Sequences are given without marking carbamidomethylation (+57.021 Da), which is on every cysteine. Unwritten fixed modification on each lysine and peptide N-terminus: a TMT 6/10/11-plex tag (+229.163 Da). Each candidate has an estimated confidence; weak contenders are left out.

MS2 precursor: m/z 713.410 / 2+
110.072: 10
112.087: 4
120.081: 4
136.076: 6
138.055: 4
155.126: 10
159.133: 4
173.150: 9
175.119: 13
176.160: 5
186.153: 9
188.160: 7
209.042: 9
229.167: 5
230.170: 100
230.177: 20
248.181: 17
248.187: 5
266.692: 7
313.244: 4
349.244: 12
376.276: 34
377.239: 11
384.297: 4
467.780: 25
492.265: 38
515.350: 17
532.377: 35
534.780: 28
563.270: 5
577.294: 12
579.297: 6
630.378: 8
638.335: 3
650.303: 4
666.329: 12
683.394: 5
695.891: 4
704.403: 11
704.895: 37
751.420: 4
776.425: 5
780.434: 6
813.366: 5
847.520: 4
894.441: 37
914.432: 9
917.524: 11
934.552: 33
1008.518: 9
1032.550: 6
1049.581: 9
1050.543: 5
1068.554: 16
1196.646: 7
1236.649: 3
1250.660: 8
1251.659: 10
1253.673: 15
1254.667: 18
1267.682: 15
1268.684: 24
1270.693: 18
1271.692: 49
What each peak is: 376.276 is y1 +K, 532.377 is y2 +R, 847.520 is y5 +SLD, 934.552 is y6 +S, 467.780 is y6^2, 1049.581 is y7 +D, 377.239 is b1 +F, 492.265 is b2 +D, 579.297 is b3 +S, 666.329 is b4 +S, 894.441 is b6 +LD, 1050.543 is b7 +R, 515.350 is y2-17, 630.378 is y3-17, 917.524 is y6-17, 349.244 is a1, 638.335 is a4, 704.403 is precursor-18^2, 704.895 is precursor-17^2, 112.087 is R-17 immonium, 120.081 is F immonium, 230.170 is cleaved tag
Putative peptide: FDSSLDRK
Reliability: confident, 99%
Competing matches: n/a
Monoisotopic mass: 1424.8029 Da
Share of listed intensity explained: 51%
From protein: Peptidyl-prolyl cis-trans isomerase FKBP4 (FKBP4, Q02790)
Taxon: Homo sapiens
Order not fixed by the main ion series: L5-D6

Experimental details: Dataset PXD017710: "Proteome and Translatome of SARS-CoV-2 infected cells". The sample material stems from Homo sapiens. Recorded for this sample: run type: fraction series; material: cells; fraction: 5. Enzymatic digestion was performed using trypsin. Note that the data were acquired on Q Exactive HF with HCD fragmentation.